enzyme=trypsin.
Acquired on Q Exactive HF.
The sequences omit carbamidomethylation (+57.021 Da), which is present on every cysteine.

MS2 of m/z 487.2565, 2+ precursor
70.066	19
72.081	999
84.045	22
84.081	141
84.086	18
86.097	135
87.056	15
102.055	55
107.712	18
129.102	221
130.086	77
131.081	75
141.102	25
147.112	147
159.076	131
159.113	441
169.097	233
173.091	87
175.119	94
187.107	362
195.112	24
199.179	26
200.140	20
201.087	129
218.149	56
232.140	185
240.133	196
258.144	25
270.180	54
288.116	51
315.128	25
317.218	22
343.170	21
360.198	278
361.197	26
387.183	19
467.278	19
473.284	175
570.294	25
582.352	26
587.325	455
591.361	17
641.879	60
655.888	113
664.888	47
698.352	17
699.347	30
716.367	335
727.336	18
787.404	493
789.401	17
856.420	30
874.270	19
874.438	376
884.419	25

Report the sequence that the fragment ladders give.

Since the precursor at m/z 487.2565 has charge 2+, its neutral mass is 972.498 Da.

y series | from C-terminus | start H2O + H+ (19.018):
y1 175.119: +156.101 = R
y2 232.140: +57.021 = G
y3 360.198: +128.058 = Q
y4 473.284: +113.086 = L/I
y5 587.325: +114.041 = N
y6 716.367: +129.042 = E
y7 787.404: +71.037 = A
y8 874.438: +87.034 = S
Final y -> MH+: 99.07 = V

b-ion series, N-terminus onward, starting at 1.007 (a proton):
b2 187.107: +186.100 = tentatively S + V, order unknown
b3 258.144: +71.037 = A
b4 387.183: +129.039 = E

This spectrum was matched to VSAENLQGR, which has a computed mass of 972.499 Da. The ladders do not distinguish L from I.

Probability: 99%
Fragment ions: 175.119 = y1, 232.140 = y2, 360.198 = y3, 473.284 = y4, 587.325 = y5, 716.367 = y6, 787.404 = y7, 874.438 = y8, 187.107 = b2, 258.144 = b3, 387.183 = b4, 343.170 = y3-NH3, 570.294 = y5-NH3, 698.352 = y6-H2O, 699.347 = y6-NH3, 856.420 = y8-H2O, 169.097 = b2-H2O, 240.133 = b3-H2O, 159.113 = a2, 131.081 = internal SA-CO, 159.076 = internal SA, 173.091 = internal AE-CO, 201.087 = internal AE, 288.116 = internal SAE, 315.128 = internal AEN, 72.081 = V immonium, 84.045 = E-H2O immonium, 86.097 = L/I immonium, 87.056 = N immonium, 102.055 = E immonium